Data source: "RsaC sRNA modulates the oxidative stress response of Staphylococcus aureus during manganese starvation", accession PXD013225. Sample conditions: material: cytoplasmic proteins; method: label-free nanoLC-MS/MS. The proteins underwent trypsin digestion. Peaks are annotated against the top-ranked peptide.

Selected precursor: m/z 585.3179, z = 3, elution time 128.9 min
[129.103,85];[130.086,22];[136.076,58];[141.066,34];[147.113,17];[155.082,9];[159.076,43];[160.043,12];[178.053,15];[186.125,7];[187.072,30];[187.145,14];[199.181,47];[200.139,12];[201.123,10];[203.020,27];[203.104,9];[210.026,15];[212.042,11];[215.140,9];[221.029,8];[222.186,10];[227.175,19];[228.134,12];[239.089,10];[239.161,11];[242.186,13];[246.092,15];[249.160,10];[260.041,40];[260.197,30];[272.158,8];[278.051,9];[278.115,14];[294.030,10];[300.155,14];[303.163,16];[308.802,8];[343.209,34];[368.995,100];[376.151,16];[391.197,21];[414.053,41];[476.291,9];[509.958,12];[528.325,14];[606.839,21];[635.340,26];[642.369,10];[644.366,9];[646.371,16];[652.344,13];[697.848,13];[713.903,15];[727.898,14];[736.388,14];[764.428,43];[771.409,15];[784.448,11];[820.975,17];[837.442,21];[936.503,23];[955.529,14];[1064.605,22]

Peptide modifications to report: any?
No reportable modification.

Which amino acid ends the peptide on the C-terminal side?
Lysine, written K.

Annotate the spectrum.
147.113 y1 +K; 260.197 y2 +L; 635.340 y5 +PYD; 736.388 y6 +T; 837.442 y7 +T; 936.503 y8 +V; 1064.605 y9 +K; 646.371 y11^2 +NI; 727.898 y12^2 +Y; 784.448 y13^2 +L; 187.072 b2 +GE; 300.155 b3 +L; 129.103 y1-H2O; 130.086 y1-NH3; 242.186 y2-H2O; 159.076 a2; 272.158 a3; 376.151 internal PYD; 391.197 internal LYN; 136.076 imm Y

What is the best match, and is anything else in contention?
#1 GELYNIKVTTPYDLK, probability 0.99